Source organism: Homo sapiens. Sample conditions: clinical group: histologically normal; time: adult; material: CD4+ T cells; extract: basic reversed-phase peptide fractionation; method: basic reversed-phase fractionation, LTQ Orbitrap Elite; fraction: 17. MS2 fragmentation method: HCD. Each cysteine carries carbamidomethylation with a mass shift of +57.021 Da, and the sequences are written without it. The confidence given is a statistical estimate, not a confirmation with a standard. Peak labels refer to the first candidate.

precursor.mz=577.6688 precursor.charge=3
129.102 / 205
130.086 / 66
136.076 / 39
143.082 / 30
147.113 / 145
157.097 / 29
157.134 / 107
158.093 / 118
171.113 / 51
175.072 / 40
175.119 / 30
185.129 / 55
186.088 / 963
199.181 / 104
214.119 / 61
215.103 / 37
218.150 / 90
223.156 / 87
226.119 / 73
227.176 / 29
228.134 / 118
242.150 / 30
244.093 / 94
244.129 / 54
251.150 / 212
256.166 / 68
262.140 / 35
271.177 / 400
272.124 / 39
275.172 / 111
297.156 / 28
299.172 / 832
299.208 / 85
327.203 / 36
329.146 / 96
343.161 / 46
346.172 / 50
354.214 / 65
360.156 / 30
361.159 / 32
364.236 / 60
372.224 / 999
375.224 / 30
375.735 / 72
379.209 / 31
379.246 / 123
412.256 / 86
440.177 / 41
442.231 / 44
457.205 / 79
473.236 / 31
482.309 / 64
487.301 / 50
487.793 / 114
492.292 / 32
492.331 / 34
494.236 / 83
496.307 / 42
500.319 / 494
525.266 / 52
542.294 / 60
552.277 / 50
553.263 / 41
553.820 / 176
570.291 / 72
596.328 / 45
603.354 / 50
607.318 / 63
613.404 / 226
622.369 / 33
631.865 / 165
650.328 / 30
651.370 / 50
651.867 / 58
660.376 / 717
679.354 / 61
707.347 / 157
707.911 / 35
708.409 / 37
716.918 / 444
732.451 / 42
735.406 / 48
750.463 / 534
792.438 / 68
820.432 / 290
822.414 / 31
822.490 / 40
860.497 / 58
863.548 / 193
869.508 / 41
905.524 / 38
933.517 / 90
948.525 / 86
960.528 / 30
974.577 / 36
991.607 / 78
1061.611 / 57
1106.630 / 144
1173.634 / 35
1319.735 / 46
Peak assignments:
129.102	y1-H2O
130.086	y1-NH3
147.113	y1
157.097	GV internal
157.134	AI-CO internal
158.093	a2
171.113	LG internal
185.129	AI internal
186.088	b2
199.181	IL-CO internal
214.119	GGV internal
215.103	VD internal
218.150	y2
223.156	IH-CO internal
226.119	PGA internal
227.176	IL internal
228.134	LGG internal
242.150	y5-NH3^2
244.093	DQ internal
251.150	IH internal
271.177	a3
272.124	GVD internal
275.172	y3
299.172	b3
327.203	LGGV internal
329.146	GGVD internal
343.161	VDQ internal
354.214	y4-H2O
364.236	IHI internal
372.224	y4
375.735	y7^2
379.209	QIH internal
379.246	HIK internal
412.256	b4
487.793	y9-NH3^2
492.292	QIHI internal
492.331	IHIK internal
494.236	DQIH internal
496.307	y9^2
500.319	y5
553.820	y10^2
603.354	y11^2
613.404	y6
631.865	y12^2
651.370	y13-H2O^2
651.867	y13-NH3^2
660.376	y13^2
707.911	y14-H2O^2
708.409	y14-NH3^2
716.918	y14^2
750.463	y7
863.548	y8
974.577	y9-NH3
991.607	y9
1106.630	y10
1319.735	y13
Best candidate: (carb)-AAILGGVDQIHIKPGAK
How sure: 0.99
Not ruled out: none found
Modifications: carbamylation on the N-terminus; Chemical formula: C77H131N23O22; Monoisotopic mass: 1729.9839 Da; Precursor error: +0.4 ppm; Taxon: Homo sapiens; Precursor neutral mass: 1729.985 Da